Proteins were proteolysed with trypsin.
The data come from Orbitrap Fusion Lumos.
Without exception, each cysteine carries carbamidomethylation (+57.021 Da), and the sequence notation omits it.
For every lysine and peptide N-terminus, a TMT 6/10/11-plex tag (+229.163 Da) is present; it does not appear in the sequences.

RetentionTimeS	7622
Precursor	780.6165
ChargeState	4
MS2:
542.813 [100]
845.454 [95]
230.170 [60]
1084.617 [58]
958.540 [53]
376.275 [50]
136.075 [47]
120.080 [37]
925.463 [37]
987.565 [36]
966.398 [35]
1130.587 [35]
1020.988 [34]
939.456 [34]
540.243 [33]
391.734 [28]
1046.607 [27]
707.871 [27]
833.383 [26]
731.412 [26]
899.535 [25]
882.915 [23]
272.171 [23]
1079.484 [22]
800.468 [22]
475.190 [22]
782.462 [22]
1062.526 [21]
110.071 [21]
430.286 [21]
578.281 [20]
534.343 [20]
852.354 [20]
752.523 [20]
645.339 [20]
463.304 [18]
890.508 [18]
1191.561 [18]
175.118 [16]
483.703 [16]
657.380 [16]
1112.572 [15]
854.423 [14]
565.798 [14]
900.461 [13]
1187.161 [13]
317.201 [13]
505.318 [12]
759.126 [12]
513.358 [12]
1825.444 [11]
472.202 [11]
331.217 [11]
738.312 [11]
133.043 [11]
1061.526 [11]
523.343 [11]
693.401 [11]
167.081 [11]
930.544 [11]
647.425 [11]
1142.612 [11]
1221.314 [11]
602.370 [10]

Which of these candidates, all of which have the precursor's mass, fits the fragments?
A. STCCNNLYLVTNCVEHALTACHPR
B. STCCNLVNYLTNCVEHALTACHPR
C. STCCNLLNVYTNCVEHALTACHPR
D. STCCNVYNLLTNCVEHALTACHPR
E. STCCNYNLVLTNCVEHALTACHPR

A, STCCNNLYLVTNCVEHALTACHPR. Matched b and y ions per candidate: 16 for A, 11 for B, 11 for C, 11 for D and 12 for E.

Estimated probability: 99%
Fragment assignments:
tag ion	230.17
Imm-Y	136.08
y8	925.46
b6	966.40
y17++	1020.99
y16++	939.46
y14++	833.38
y15++	882.92
y2	272.17
b7	1079.48
y9	1062.53
Imm-H	110.07
b3	578.28
b5	852.35
y10	1191.56
y1	175.12
y7	854.42
b1	317.20
b4	738.31
Imm-C(cam)	133.04